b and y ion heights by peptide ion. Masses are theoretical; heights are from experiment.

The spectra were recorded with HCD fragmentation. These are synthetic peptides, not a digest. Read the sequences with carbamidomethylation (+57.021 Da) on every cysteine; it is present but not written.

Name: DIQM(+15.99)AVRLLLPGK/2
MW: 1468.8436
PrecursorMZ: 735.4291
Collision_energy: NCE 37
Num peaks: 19
147.11 21 y(1)
204.13 36 y(2)
229.12 6 b(2)
301.19 100 y(3)
357.18 6 b(3)
414.27 10 y(4)
415.71 16 b(7)++
472.26 2 b(8)++
504.21 3 b(4)
575.25 2 b(5)
621.37 2 y(11)++
796.54 5 y(7)
830.42 6 b(7)
895.61 4 y(8)
943.50 9 b(8)
966.65 8 y(9)
1056.59 17 b(9)
1113.68 3 y(10)
1169.67 21 b(10)

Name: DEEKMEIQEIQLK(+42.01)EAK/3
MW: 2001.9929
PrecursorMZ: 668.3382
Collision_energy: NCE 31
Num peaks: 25
147.11 13 y(1)
218.15 15 y(2)
245.08 29 b(2)
315.69 2 y(5)++
347.19 20 y(3)
374.12 9 b(3)
379.72 3 y(6)++
381.65 3 b(6)++
436.27 4 y(7)++
438.19 4 b(7)++
502.21 19 b(4)
517.30 52 y(4)
566.74 15 b(9)++
630.38 66 y(5)
633.25 12 b(5)
758.44 100 y(6)
762.30 74 b(6)
871.52 48 y(7)
875.38 49 b(7)
879.97 3 y(14)++
1000.57 48 y(8)
1003.44 17 b(8)
1128.63 4 y(9)
1132.48 36 b(9)
1245.57 3 b(10)

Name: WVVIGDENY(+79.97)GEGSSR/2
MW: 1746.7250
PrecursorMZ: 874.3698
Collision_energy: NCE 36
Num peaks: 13
175.12 21 y(1)
262.15 3 y(2)
286.15 100 b(2)
385.22 25 b(3)
406.20 26 y(4)
592.27 11 y(6)
835.30 5 y(7)
949.34 16 y(8)
1078.38 5 y(9)
1193.41 5 y(10)
1250.43 53 y(11)
1363.52 22 y(12)
1462.58 15 y(13)

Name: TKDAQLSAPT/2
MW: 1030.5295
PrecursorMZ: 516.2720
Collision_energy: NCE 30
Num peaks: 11
120.07 11 y(1)
217.12 100 y(2)
230.15 3 b(2)
288.16 8 y(3)
416.21 2 b(4)
488.27 2 y(5)
544.27 4 b(5)
657.36 7 b(6)
687.37 1 y(7)
744.39 4 b(7)
815.43 31 b(8)

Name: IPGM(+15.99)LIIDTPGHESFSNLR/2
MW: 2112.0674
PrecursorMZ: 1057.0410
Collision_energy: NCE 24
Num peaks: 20
175.12 19 y(1)
415.20 16 b(4)
489.28 11 y(4)
528.29 38 b(5)
641.37 51 b(6)
723.38 16 y(6)
754.45 30 b(7)
849.94 11 y(15)++
852.42 14 y(7)
869.48 59 b(8)
951.97 92 y(17)++
970.53 19 b(9)
1000.50 89 y(18)++
1143.55 100 y(10)
1244.60 95 y(11)
1359.63 51 y(12)
1472.71 70 y(13)
1585.80 24 y(14)
1698.88 11 y(15)
1938.96 14 b(18)

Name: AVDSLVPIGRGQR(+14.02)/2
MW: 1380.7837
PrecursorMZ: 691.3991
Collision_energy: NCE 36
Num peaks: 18
171.11 15 b(2)
189.13 18 y(1)
286.14 12 b(3)
373.17 24 b(4)
374.21 4 y(3)
399.24 27 y(7)++
448.77 6 y(8)++
486.26 20 b(5)
505.32 5 y(9)++
548.83 100 y(10)++
585.32 2 b(6)
606.35 8 y(11)++
655.88 2 y(12)++
797.47 36 y(7)
896.54 6 y(8)
1096.66 1 y(10)
1193.66 5 b(12)
1211.69 6 y(11)

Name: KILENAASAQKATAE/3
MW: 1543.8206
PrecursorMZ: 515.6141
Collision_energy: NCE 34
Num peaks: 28
148.06 100 y(1)
219.10 30 y(2)
242.19 7 b(2)
299.68 9 b(5)++
320.15 4 y(3)
324.17 3 y(6)++
335.20 9 b(6)++
355.27 9 b(3)
359.69 4 y(7)++
370.72 2 b(7)++
391.18 2 y(4)
403.21 2 y(8)++
414.23 3 b(8)++
484.31 13 b(4)
519.28 28 y(5)
598.36 35 b(5)
613.35 5 b(12)++
647.34 19 y(6)
663.87 3 b(13)++
669.39 51 b(6)
708.87 2 y(14)++
718.37 13 y(7)
740.43 12 b(7)
805.41 24 y(8)
827.46 5 b(8)
876.44 4 y(9)
898.50 3 b(9)
1026.56 4 b(10)

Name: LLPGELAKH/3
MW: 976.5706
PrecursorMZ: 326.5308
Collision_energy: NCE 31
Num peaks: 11
156.08 100 y(1)
227.18 11 b(2)
234.65 1 y(4)++
284.17 10 y(2)
327.68 5 y(6)++
355.21 11 y(3)
376.21 35 y(7)++
468.29 6 y(4)
597.34 6 y(5)
654.36 25 y(6)
751.41 1 y(7)

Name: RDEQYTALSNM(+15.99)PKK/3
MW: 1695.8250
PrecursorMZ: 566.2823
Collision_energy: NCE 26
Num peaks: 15
147.11 14 y(1)
360.69 14 y(6)++
372.26 29 y(3)
397.18 71 b(6)++
417.23 57 y(7)++
452.75 29 y(8)++
503.27 29 y(9)++
529.24 86 b(4)
633.34 29 y(5)
692.30 57 b(5)
720.37 100 y(6)
793.35 29 b(6)
833.45 57 y(7)
864.38 71 b(7)
904.49 57 y(8)

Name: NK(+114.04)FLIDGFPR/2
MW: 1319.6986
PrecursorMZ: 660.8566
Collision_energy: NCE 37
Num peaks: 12
175.12 7 y(1)
272.17 16 y(2)
357.19 22 b(2)
419.24 4 y(3)
476.26 88 y(4)
504.26 12 b(3)
591.29 32 y(5)
617.34 4 b(4)
704.37 39 y(6)
817.46 63 y(7)
964.53 100 y(8)
1206.66 3 y(9)

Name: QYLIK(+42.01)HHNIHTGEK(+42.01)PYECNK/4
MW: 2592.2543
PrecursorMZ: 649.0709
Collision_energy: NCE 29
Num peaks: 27
147.11 8 y(1)
261.16 6 y(2)
292.13 4 b(2)
405.21 2 b(3)
405.68 49 y(6)++
421.19 15 y(3)
490.73 9 y(7)++
550.23 21 y(4)
595.31 2 b(14)+++
635.96 4 y(15)+++
692.66 9 y(16)+++
702.81 2 y(11)++
713.29 20 y(5)
730.36 7 y(17)+++
759.36 8 y(12)++
768.05 12 y(18)+++
807.41 88 b(13)++
810.35 100 y(6)
816.39 7 b(19)+++
822.41 8 y(19)+++
892.47 2 b(14)++
953.44 5 y(15)++
980.45 6 y(7)
1038.49 1 y(16)++
1166.51 2 y(9)
1267.56 2 y(10)
1613.82 1 b(13)